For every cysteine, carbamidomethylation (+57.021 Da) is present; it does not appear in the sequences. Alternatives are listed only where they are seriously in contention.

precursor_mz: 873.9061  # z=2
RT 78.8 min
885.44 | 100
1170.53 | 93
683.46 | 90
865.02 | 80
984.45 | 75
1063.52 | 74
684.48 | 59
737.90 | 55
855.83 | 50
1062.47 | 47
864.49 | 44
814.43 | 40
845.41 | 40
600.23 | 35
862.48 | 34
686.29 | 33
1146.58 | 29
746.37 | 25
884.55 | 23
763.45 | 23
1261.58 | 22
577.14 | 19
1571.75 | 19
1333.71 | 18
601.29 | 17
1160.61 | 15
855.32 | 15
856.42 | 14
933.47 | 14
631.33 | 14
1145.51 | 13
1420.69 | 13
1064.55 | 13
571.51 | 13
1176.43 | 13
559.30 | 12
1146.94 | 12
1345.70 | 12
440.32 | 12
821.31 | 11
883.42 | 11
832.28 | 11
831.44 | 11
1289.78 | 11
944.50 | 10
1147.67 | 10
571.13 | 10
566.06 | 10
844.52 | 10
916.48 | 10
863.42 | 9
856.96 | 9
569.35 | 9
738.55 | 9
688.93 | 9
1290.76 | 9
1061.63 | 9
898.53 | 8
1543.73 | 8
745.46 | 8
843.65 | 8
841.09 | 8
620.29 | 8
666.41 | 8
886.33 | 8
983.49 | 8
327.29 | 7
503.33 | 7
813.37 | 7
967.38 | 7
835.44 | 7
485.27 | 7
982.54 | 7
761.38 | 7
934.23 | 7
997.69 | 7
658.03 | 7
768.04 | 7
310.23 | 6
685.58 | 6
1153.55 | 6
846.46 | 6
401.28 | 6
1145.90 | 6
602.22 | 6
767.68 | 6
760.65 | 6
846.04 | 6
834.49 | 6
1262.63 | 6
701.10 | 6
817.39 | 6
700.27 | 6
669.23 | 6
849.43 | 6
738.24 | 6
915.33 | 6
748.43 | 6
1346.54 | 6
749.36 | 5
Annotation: 686.29 -> y5, 814.43 -> y6, 885.44 -> y7, 984.45 -> y8, 1170.53 -> y9, 1333.71 -> y10, 1420.69 -> y11, 768.04 -> y12++, 327.29 -> b3, 763.45 -> b6, 862.48 -> b7, 933.47 -> b8, 1061.63 -> b9, 440.32 -> y3-NH3, 669.23 -> y5-NH3, 967.38 -> y8-NH3, 1153.55 -> y9-NH3, 559.30 -> b5-H2O, 745.46 -> b6-H2O, 746.37 -> b6-NH3, 844.52 -> b7-H2O, 845.41 -> b7-NH3, 916.48 -> b8-NH3, 834.49 -> a7, 865.02 -> prec-H2O++, 863.42 -> b7 M+1, 886.33 -> y7 M+1
Peptide: VLNSYWVAQDNM[+15.9949]YK
Assignment confidence: 99%
Mods: oxidation on M12 | Calculated mass: 1745.8083 Da | Explained intensity: 39% | Source protein: Ribosomal protein L15 (AB1Y20_006110, A0AB34J379) | Location: 115-128 | Organism: Prymnesium parvum

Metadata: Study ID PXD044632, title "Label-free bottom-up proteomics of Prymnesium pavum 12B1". Organism(s): Prymnesium parvum. Recorded for this sample: strain: 12B1; material: lyophilized cell pellet; extract: tryptic peptides (urea/SDS lysate). Digestion of the proteins employed trypsin. Fragmentation: CID; instrument: Orbitrap Fusion. Fragments were measured at unit resolution, so match them within 0.5 m/z.